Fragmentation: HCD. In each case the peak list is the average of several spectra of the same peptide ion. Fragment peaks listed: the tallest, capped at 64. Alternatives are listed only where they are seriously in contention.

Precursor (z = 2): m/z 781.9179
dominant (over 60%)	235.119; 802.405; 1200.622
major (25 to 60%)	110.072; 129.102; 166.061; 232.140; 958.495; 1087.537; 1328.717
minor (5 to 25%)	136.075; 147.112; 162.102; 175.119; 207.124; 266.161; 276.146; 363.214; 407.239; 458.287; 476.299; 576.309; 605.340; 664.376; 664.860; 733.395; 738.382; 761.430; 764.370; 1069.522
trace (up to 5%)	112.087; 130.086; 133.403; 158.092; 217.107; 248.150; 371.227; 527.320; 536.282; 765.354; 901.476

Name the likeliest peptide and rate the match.
- PHKIEGVPESNISR (prob. 99%)

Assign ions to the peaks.
ion	m/z
immonium H	110.07
immonium R-NH3	112.09
y1-NH3+	158.09
y1+	175.12
a2+	207.12
b2-H2O+	217.11
b2+	235.12
int HK	266.16
b3+	363.21
int KIE	371.23
b4-H2O+	458.29
b4+	476.30
y5+	576.31
b5+	605.34
y12++	664.86
y13++	733.40
b7+	761.43
y7+	802.41
y8+	901.48
y9+	958.50
y10-H2O+	1069.52
y10+	1087.54
y11+	1200.62
y12+	1328.72